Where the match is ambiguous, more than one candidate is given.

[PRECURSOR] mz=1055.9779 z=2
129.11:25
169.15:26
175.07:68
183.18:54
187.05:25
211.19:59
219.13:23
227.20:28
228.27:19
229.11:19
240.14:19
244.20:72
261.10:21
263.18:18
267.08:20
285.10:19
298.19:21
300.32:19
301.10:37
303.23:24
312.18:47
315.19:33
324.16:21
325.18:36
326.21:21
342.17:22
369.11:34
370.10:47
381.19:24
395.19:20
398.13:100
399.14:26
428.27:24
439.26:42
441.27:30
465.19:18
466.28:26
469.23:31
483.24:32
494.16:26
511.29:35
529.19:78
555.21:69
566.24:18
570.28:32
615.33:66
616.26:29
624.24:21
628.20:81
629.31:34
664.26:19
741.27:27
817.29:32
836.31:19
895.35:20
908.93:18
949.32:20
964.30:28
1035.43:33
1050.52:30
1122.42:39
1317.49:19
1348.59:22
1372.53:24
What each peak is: 169.15 -> b2-H2O, 175.07 -> y1, 187.05 -> b2, 301.10 -> b3, 312.18 -> y2, 370.10 -> a4, 381.19 -> b4-NH3, 398.13 -> b4, 399.14 -> b4 13C, 441.27 -> y3, 483.24 -> a5, 494.16 -> b5-NH3, 511.29 -> b5, 555.21 -> y4, 624.24 -> b6, 817.29 -> y6, 964.30 -> y7, 1035.43 -> y8, 1122.42 -> y9, 1372.53 -> y11
First choice: GENPLIDSYSAFFDNEHR (prob. 99%)
Formula: C93H131N25O32
Calculated monoisotopic mass: 2109.9392 Da
Precursor mass error: +1.0 ppm
Precursor neutral mass: 2109.941 Da

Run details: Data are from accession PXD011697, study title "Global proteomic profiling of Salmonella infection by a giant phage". Sample origin: Salmonella phage SPN3US. The sample: material: cells; medium: M9CA medium with glucose. Proteolysis: trypsin. The experiment used Orbitrap Fusion Lumos as its mass spectrometer. The fragment scans are low resolution (about ±0.5 m/z).